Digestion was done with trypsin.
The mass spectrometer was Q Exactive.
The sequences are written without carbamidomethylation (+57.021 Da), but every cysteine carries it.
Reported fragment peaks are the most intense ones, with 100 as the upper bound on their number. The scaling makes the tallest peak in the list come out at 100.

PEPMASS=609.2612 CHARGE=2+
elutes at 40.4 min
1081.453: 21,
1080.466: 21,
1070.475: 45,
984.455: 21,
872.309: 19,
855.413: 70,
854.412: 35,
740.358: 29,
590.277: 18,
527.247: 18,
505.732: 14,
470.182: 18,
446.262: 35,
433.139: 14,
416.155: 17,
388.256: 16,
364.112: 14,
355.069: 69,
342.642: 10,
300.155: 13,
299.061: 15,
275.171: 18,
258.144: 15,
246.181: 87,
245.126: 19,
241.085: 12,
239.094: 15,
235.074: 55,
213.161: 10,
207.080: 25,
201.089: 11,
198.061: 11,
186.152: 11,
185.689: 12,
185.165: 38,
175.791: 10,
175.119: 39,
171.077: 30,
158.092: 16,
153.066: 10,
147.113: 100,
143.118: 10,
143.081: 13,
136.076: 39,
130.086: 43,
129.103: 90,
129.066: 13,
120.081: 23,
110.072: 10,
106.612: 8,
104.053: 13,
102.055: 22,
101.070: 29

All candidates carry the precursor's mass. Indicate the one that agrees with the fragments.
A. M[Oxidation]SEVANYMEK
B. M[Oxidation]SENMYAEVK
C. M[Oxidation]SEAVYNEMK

B fits best. Matches among the b and y ions: 5 for A, 8 for B and 5 for C.

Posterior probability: 99%
Ions assigned: imm. E = 102.055, imm. M = 104.053, y1-H2O = 129.103, y1-NH3 = 130.086, imm. Y = 136.076, y1 = 147.113, b2-CH4SO = 171.077, a2 = 207.080, b2 = 235.074, y2 = 246.181, int(AEV) = 300.155, b3 = 364.112, y4 = 446.262, y6 = 740.358, y7 = 854.412, y9 = 1070.475